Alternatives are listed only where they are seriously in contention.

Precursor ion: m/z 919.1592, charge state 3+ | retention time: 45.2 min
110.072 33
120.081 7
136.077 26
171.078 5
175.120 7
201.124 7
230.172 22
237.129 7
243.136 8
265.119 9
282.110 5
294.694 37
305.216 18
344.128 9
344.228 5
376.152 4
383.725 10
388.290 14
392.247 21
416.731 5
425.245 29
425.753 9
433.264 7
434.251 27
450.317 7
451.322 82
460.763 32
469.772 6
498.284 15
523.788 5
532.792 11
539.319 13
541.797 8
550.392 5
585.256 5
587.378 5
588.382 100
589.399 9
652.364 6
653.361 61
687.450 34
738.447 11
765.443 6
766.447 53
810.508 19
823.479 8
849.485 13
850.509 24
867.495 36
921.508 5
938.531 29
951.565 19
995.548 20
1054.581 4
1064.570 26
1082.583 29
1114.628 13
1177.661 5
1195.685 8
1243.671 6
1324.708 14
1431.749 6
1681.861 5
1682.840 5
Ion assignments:
110.072 immonium H
120.081 immonium F
136.077 immonium Y
201.124 internal SL
243.136 internal LE
265.119 internal YT
294.694 y2^2
305.216 whole tag
344.228 y3^2
392.247 b1
451.322 y1
539.319 b2
588.382 y2
653.361 b3
687.450 y3
738.447 a4
766.447 b4
849.485 b5-H2O
850.509 y4
867.495 b5
921.508 b6-NH3
938.531 b6
951.565 y5
995.548 b7
1064.570 b8-H2O
1082.583 b8
1114.628 y6
1177.661 b9-H2O
1243.671 y7
1324.708 b10
1431.749 y9
Best match: [TMTpro]-SFNLTAGSLESTEYTYVHK[TMTpro]
Probability: 99%
Calculated monoisotopic mass: 2754.4362 Da
Precursor mass error: +7.1 ppm
Intensity explained: 70%
Cleavages seen: 16 of 18
Observed mass: 2754.456 Da
Stretches of unproven order: L9-E10, S11-T12

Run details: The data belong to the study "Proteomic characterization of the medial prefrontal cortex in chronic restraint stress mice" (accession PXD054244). Derived from Mus musculus. Experimental condition: material: medial prefrontal cortex. The protein sample was treated with trypsin for digestion. Which instrument? Orbitrap Fusion Lumos.